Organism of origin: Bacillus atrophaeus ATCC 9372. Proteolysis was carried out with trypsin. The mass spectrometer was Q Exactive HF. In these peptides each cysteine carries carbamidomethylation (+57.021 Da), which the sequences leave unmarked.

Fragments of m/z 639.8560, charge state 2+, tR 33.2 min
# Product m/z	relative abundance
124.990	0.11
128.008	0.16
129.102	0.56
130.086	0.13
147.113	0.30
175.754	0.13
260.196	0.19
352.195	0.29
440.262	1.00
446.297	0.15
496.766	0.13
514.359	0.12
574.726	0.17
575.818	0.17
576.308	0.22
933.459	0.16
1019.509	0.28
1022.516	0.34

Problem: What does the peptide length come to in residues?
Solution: Number of residues: 11.

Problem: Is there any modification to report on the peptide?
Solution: Nope.

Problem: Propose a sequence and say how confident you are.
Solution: KKAQDFDSVIK - 0.99

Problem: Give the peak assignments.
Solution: 129.102 = y1-H2O; 130.086 = y1-NH3; 147.113 = y1; 260.196 = y2; 446.297 = y4; 933.459 = y8-H2O; 1019.509 = b9; 1022.516 = y9

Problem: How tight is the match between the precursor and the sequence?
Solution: Calculated m/z 639.8563 implies an error of -0.4 ppm.

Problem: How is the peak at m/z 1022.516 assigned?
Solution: What appears at m/z 1022.516 is y9, namely the last 9 residues (AQDFDSVIK), charge 1+.

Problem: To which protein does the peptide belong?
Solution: Aspartate ammonia-lyase (BATR1942_10070, A0ABM5LYH3), residues 176 to 186.

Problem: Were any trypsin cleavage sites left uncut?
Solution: 2 altogether: after K1 and K2.